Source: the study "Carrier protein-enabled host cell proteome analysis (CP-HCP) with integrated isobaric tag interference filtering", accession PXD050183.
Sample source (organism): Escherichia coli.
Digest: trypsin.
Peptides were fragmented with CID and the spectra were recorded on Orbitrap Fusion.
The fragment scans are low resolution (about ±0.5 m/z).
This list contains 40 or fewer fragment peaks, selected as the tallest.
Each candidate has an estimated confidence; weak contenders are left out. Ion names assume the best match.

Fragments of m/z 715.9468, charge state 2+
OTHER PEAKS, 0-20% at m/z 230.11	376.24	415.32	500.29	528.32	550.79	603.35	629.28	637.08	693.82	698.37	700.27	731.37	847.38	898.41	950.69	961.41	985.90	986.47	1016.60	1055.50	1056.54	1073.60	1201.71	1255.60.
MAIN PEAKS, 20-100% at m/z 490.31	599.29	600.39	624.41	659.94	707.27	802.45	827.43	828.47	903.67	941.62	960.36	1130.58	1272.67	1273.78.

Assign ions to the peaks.
376.24 [y1], 415.32 [b2], 490.31 [y2], 500.29 [a3], 528.32 [b3], 603.35 [y3], 629.28 [b4], 700.27 [b5], 707.27 [prec-H2O²⁺], 731.37 [y4], 802.45 [y5], 828.47 [b6], 903.67 [y6], 941.62 [b7], 1016.60 [y7], 1055.50 [b8], 1056.54 [b8 M+1], 1130.58 [y8]

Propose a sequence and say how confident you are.
[TMT6plex]-ANLTAQINK[TMT6plex]
Est. probability: 0.99